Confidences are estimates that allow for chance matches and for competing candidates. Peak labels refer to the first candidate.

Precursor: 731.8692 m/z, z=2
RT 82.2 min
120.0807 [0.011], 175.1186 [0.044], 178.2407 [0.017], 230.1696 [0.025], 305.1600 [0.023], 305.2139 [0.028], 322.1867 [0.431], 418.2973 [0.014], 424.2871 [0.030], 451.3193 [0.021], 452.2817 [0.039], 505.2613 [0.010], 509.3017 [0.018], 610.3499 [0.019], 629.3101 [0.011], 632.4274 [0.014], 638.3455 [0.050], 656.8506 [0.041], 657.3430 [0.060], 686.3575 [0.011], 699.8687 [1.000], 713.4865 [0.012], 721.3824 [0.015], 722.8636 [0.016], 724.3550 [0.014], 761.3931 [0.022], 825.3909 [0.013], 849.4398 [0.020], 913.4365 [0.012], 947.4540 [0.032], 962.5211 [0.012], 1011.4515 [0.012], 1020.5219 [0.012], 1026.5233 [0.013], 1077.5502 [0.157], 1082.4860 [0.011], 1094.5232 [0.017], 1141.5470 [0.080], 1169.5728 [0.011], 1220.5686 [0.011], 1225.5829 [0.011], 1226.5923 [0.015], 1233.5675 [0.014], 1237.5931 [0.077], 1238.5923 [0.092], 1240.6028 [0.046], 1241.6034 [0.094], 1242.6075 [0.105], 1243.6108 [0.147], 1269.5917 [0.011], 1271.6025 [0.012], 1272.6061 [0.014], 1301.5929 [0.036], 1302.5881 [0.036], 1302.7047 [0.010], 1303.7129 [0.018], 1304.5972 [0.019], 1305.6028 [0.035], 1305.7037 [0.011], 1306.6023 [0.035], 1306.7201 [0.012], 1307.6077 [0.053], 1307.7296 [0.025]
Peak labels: immonium F (120.0807), y1+ (175.1186), y2-NH3+ (305.1600), intact tag (305.2139), y2+ (322.1867), a1+ (424.2871), b1+ (452.2817), b2+ (509.3017), a3+ (610.3499), b3+ (638.3455), parent-CH4SO++ (699.8687), b4-CH4SO+ (721.3824), parent-H2O++ (722.8636), y6-CH4SO+ (761.3931), y6+ (825.3909), b5-CH4SO+ (849.4398), b5+ (913.4365), y8-CH4SO+ (947.4540), b6-CH4SO+ (962.5211), y8+ (1011.4515), b6+ (1026.5233), b7-CH4SO+ (1077.5502), b7+ (1141.5470)
Ranked matches:
  [TMTpro]-FGEM[Oxidation]QLDFR (confident, 99%)
Formula: C59[13C]7H100N14[15N]2O19S; Monoisotopic mass: 1461.7247 Da; Precursor error: -0.6 ppm; Cleavages seen: 7 of 8; Organism: Homo sapiens; Order not fixed by the main ion series: M4-Q5

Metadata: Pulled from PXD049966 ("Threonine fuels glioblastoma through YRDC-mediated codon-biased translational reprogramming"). Sample species: Homo sapiens. The sample: strain: GSC456; material: glioblastoma stem cells; health: glioblastoma; fraction: 04. The protease here was trypsin. Precursors were fragmented using HCD; instrument: Orbitrap Fusion Lumos.